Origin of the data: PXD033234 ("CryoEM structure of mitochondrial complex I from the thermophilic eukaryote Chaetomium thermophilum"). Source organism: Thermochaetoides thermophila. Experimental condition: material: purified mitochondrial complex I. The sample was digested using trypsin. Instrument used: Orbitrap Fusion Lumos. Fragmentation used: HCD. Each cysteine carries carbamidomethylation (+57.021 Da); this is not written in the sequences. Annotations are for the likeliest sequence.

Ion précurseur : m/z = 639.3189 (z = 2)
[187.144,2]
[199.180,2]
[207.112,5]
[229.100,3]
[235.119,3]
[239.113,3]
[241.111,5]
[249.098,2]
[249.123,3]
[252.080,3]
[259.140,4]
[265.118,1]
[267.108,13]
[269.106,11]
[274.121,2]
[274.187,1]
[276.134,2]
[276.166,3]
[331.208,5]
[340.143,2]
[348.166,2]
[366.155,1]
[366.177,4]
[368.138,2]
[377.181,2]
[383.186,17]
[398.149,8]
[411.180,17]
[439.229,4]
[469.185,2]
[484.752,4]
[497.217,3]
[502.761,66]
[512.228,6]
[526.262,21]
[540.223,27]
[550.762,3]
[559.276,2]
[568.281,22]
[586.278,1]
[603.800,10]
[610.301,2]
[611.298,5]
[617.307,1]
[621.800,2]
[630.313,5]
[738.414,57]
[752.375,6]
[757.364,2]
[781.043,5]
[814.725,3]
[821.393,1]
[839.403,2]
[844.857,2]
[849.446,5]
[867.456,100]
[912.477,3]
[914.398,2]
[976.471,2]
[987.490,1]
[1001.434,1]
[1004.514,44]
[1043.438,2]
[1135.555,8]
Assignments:
- 276.166: y2 +TR
- 439.229: y3 +Y
- 526.262: y4 +S
- 738.414: y6 +VL
- 867.456: y7 +E
- 1004.514: y8 +H
- 502.761: y8^2+
- 1135.555: y9 +M
- 568.281: y9^2+
- 603.800: y10^2+ +A
- 274.121: b3 +AAM
- 411.180: b4 +H
- 540.223: b5 +E
- 752.375: b7 +VL
- 839.403: b8 +S
- 259.140: y2-NH3
- 849.446: y7-H2O
- 987.490: y8-NH3
- 559.276: y9-H2O^2+
- 821.393: b8-H2O
- 383.186: a4
- 512.228: a5
- 630.313: prec-H2O^2+
- 239.113: int. HE-CO
- 241.111: int. MH-CO
- 249.098: int. HE-H2O
- 265.118: int. YT
- 267.108: int. HE
- 269.106: int. MH
- 340.143: int. AMH
- 348.166: int. HEV-H2O
- 366.177: int. HEV
- 398.149: int. MHE
- 469.185: int. AMHE
- 497.217: int. MHEV
Matches:
1) AAMHEVLSYTR 0.99
Theoretical neutral mass: 1276.6234 Da; Error: -0.1 ppm; Bond coverage: 8 of 10; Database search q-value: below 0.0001; Order not fixed by the main ion series: V6-L7, T10-R11